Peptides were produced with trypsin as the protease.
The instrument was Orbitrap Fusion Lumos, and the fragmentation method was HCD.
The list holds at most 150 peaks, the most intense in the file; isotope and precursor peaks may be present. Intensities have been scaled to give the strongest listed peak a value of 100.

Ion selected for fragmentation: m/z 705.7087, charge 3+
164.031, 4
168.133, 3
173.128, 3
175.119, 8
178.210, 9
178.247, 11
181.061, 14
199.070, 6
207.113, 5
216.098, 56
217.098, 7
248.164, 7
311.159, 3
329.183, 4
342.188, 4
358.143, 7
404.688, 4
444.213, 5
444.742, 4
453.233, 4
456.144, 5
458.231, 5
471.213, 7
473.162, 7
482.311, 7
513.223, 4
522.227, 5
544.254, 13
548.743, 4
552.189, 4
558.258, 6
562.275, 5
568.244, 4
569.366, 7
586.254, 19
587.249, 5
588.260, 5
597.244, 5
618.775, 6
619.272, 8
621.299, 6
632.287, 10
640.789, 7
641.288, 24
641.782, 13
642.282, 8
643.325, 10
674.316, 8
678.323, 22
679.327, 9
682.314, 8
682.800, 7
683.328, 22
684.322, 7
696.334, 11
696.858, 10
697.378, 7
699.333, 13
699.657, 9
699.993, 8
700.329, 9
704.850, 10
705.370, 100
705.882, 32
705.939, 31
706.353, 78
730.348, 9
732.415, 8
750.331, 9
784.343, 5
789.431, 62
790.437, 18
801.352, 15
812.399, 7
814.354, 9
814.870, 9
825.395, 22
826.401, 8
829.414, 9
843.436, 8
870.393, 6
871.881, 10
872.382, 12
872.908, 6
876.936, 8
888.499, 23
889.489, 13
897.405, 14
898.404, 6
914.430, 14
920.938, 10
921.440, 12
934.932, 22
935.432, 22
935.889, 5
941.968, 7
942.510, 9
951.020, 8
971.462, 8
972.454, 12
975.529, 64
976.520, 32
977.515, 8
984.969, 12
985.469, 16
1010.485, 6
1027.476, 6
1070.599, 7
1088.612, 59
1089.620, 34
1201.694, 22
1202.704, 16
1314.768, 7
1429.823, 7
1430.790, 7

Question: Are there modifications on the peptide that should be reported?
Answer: Nope.

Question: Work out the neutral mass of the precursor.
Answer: 2114.104 Da, from (m/z − 1.00728) × 3.

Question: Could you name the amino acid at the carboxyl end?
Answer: That is lysine (K).

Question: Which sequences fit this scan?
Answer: SQIDNQDLILSVGYSHVVK, 0.99

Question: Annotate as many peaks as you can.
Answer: 975.53 y9 | 789.43 y7 | 1088.61 y10 | 216.10 b2 | 1089.62 y10+i | 888.50 y8 | 1201.69 y11 | 790.44 y7+i | 1202.70 y11+i | 801.35 b7 | 914.43 b8 | 897.41 b8-NH3 | 876.94 b16-H2O^2 | 732.42 y6 | 1429.82 y13 | 473.16 internal-DNQD | 1314.77 y12 | 1070.60 y10-H2O | 482.31 y4 | 898.40 b8-NH3+i | 558.26 b5 | 1010.49 b9-NH3 | 199.07 b2-NH3 | 444.21 b4 | 444.74 y8^2 | 329.18 b3 | 173.13 y3^2

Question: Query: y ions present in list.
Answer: y3, y4, y6, y7, y8, y9, y10, y11, y12 and y13.

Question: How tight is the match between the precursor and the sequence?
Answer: The calculated value is m/z 705.7075, and the resulting error is +1.6 ppm.

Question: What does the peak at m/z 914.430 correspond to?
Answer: m/z 914.430, ion b8, the first 8 residues (SQIDNQDL), charge 1+.